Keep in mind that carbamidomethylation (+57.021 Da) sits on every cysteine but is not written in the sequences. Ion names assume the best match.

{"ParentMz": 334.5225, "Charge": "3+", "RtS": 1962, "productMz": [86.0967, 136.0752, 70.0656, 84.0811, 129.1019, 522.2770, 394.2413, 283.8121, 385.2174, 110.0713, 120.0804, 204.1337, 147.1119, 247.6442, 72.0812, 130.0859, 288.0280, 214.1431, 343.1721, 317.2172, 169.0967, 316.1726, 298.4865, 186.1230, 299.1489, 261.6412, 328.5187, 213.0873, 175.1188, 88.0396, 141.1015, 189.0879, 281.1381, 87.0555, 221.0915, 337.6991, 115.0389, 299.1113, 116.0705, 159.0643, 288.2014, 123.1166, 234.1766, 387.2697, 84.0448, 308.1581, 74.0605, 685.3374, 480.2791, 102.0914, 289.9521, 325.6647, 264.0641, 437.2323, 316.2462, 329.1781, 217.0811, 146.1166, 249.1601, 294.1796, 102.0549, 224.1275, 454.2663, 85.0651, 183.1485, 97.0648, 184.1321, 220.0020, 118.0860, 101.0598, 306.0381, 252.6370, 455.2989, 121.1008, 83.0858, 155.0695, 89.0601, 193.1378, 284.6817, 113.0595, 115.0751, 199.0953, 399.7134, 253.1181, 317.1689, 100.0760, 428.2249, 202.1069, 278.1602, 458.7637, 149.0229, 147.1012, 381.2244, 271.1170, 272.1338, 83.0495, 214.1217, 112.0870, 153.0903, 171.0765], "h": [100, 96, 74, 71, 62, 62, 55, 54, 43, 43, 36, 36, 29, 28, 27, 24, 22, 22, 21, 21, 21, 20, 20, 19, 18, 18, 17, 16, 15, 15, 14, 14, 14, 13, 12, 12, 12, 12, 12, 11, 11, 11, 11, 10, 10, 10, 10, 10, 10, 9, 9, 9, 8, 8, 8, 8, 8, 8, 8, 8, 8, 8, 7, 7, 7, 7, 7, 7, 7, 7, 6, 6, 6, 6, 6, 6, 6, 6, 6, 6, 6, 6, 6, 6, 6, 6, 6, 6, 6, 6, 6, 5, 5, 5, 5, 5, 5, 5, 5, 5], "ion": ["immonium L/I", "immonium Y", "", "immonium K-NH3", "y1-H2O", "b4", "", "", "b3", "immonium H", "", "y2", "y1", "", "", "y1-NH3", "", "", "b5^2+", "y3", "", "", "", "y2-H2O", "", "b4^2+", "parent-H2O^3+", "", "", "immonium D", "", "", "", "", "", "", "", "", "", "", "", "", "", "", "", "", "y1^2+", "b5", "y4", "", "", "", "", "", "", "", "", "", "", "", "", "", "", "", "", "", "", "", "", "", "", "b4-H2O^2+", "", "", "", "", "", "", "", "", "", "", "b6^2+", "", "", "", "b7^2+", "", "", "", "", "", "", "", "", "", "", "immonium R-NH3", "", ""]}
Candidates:
#1 RIDHYLGK | strong, 95%
Formula: C45H72N14O12 | Backbone bonds with an ion: 5 of 7 | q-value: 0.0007 | From protein: Glucose-6-phosphate 1-dehydrogenase (G6PD, P11413) | Observed mass: 1000.546 Da | Cleavage: one end was not made by the enzyme | Residues whose order the peaks leave open: R1-D3

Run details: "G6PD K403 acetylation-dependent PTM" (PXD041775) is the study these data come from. Species sampled: Homo sapiens. Proteins were proteolysed with trypsin. Precursors were fragmented using HCD; instrument: Q Exactive.